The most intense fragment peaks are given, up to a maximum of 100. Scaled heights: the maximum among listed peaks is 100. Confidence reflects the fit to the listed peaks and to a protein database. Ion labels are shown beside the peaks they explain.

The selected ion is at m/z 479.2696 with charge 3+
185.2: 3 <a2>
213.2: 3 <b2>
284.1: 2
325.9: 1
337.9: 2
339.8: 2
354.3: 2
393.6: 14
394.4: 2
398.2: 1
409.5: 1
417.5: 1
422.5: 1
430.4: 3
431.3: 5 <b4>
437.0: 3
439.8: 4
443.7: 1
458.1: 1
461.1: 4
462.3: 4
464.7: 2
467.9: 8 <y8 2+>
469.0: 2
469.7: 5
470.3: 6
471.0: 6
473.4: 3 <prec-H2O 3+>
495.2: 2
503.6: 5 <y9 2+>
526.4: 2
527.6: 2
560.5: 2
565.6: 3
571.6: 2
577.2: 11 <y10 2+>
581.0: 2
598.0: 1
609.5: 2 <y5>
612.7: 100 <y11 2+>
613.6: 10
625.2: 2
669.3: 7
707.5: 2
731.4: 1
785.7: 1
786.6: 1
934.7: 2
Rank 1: VLAFAPLDPEHVK (99%)
Chemical formula: C68H106N16O18 | Monoisotopic mass: 1434.7871 Da | Explained intensity: 56% | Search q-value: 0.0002 | Residues the ladder does not order: V1-L2, P6-D8, P9-K13

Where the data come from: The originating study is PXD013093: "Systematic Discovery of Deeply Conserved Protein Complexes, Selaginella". Sample source (organism): Selaginella moellendorffii. Co-fractionation mass spectrometry of a native protein extract from the spike moss Selaginella moellendorffii to discover conserved protein complexes. One extract from green tissue was separated by size exclusion chromatography and by a triple-column ion exchange series, and each fraction was analysed by LC-MS/MS. Sample details: run type: fraction series; material: green tissue; extract: native protein extract, size exclusion chromatography; fraction: SEC fraction 03. The digest was prepared with trypsin. Acquired on Orbitrap Fusion Lumos. Fragments were measured at unit resolution, so match them within 0.5 m/z.